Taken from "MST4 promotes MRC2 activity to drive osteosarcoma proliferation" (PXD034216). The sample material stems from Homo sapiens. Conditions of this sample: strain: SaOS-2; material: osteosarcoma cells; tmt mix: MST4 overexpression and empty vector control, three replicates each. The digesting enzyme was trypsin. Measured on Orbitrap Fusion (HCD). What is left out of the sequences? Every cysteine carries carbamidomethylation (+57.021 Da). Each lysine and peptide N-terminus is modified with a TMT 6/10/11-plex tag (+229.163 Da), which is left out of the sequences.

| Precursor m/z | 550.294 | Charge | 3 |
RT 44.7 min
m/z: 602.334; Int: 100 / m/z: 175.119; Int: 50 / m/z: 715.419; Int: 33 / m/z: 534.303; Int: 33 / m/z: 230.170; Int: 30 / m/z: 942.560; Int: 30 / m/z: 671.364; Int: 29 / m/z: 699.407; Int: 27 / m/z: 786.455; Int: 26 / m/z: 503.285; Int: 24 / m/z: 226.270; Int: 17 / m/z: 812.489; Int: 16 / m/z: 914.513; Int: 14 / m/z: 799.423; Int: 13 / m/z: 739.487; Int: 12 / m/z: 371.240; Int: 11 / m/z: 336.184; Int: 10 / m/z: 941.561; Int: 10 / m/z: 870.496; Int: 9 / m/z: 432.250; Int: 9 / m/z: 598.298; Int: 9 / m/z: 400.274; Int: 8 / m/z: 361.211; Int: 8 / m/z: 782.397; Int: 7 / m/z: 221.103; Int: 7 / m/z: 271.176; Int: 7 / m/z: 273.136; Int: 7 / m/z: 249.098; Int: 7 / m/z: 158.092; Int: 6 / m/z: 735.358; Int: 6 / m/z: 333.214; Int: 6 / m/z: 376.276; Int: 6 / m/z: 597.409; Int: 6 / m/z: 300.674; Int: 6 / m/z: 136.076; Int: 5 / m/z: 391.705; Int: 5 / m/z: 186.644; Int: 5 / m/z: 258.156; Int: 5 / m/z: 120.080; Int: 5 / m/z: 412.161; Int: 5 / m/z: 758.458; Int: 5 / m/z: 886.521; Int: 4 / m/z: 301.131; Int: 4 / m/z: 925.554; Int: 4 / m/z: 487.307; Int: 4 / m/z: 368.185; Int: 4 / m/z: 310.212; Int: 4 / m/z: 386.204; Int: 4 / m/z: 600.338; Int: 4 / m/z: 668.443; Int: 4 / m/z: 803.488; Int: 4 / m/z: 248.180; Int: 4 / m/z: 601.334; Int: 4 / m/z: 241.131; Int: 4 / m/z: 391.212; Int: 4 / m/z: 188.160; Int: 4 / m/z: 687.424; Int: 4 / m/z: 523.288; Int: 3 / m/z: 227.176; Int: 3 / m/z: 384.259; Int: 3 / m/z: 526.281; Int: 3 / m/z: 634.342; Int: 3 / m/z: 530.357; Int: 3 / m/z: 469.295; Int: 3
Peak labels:
* 175.119 = y1
* 598.298 = y4
* 735.358 = y5
* 368.185 = y5^2
* 400.274 = b2
* 487.307 = b3
* 602.334 = b4
* 715.419 = b5
* 786.455 = b6
* 914.513 = b7
* 158.092 = y1-NH3
* 258.156 = y2-CH4SO
* 371.240 = y3-CH4SO
* 534.303 = y4-CH4SO
* 671.364 = y5-CH4SO
* 336.184 = y5-CH4SO^2
* 799.423 = y6-CH4SO
* 469.295 = b3-H2O
* 687.424 = a5
* 758.458 = a6
* 886.521 = a7
* 136.076 = immonium Y
* 230.170 = whole tag
Assignment: GISDLAQHYLM[+15.9949]R, high
Molecular formula: C69[13C]4H118N19[15N]O21S; Monoisotopic mass: 1647.8606 Da; Matched intensity: 57%; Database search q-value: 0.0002; Order taken from the database: G1-I2, Y9-M11